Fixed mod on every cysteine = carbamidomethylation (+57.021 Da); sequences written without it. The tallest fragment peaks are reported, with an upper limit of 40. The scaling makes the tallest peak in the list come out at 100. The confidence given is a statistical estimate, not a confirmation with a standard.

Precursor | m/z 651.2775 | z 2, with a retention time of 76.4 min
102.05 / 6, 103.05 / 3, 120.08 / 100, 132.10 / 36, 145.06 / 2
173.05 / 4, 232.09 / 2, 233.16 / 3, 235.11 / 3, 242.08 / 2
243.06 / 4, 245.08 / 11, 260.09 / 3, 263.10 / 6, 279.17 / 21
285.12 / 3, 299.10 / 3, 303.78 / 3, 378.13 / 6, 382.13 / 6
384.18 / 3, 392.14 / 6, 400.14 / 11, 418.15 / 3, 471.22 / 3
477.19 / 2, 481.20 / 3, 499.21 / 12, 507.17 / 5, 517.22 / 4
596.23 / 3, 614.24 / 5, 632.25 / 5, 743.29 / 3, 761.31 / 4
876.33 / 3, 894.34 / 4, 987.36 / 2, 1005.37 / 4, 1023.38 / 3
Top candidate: DGSGTVDFDEFI
Confidence in the match: 0.99
PTMs: none
Molecular formula: C57H80N12O23
Mass error: -4.2 ppm
Intensity explained: 88%
Backbone bonds with an ion: 8 of 11
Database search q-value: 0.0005
What each peak is:
102.05: imm(E)
120.08: imm(F)
132.10: y1
145.06: a2
173.05: b2
232.09: a3
235.11: internal DF-CO
242.08: b3-H2O
245.08: internal DE
260.09: b3
263.10: internal DF
279.17: y2
299.10: b4-H2O
378.13: internal DFD
392.14: internal FDE
400.14: b5-H2O
418.15: b5
477.19: internal VDFD
499.21: b6-H2O
507.17: internal DFDE
517.22: b6
614.24: b7-H2O
632.25: b7
761.31: b8-H2O
876.33: b9-H2O
894.34: b9
1005.37: b10-H2O
1023.38: b10

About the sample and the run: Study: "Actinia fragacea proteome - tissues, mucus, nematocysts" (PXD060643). The origin of the sample is Actinia fragacea. Digestion of the proteins employed trypsin. Spectra were recorded on Q Exactive HF using HCD fragmentation.